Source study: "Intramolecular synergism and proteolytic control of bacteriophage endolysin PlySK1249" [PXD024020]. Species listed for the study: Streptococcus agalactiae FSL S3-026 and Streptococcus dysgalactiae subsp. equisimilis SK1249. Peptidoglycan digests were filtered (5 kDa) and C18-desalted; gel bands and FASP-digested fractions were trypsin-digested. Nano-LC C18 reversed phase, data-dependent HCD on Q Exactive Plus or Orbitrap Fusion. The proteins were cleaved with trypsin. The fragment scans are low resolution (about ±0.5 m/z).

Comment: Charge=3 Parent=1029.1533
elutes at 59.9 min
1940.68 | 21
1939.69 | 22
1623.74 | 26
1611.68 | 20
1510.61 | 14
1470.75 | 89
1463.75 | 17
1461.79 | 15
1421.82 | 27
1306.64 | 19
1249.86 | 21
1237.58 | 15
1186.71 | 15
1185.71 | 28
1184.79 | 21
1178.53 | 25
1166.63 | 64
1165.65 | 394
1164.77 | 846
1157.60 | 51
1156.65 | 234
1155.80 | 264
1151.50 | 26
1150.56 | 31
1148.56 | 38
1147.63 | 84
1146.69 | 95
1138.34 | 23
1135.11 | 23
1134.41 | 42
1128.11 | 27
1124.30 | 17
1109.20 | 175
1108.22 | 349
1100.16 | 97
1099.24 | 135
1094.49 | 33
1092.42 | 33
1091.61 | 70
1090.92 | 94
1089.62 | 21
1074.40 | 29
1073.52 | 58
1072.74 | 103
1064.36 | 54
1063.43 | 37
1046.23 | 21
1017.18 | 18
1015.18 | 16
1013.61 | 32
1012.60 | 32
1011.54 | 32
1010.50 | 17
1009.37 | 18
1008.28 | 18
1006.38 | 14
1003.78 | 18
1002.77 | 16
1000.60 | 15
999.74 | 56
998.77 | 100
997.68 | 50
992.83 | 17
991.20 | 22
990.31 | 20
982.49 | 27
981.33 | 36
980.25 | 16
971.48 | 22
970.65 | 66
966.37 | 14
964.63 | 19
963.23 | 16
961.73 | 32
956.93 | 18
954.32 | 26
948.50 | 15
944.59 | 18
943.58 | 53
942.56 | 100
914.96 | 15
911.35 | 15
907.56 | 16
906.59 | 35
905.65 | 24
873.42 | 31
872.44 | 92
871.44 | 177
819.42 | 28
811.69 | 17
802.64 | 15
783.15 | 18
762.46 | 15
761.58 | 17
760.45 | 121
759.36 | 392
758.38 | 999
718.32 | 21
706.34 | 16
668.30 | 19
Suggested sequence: ISSTSNQTSGQSSGNSVEGMGFAIPSNDVVK (probable)
Modifications: none | Molecular formula: C126H205N37O51S | Mass error: +2.4 ppm | Intensity explained: 60% | Species: Streptococcus agalactiae | Precursor neutral mass: 3084.438 Da | Order not fixed by the main ion series: I1-Q7, G10-Q11, S13-M20, P25-K31
Assignments: 758.38 (y7), 871.44 (y8 +I), 942.56 (y9 +A), 1089.62 (y10 +F), 1146.69 (y11 +G), 1090.92 (y22^2), 1134.41 (y23^2 +S), 1184.79 (y24^2 +T), 718.32 (b7), 819.42 (b8 +T), 906.59 (b9 +S), 1091.61 (b11 +GQ), 1178.53 (b12 +S), 1939.69 (b20), 970.65 (b20^2), 1072.74 (b22^2 +GF), 1108.22 (b23^2 +A), 1164.77 (b24^2 +I), 1099.24 (b23-H2O^2), 1155.80 (b24-H2O^2), 759.36 (y7 13C), 872.44 (y8 13C), 907.56 (b9 13C), 943.58 (y9 13C), 1092.42 (b11 13C), 1147.63 (y11 13C), 1940.68 (b20 13C)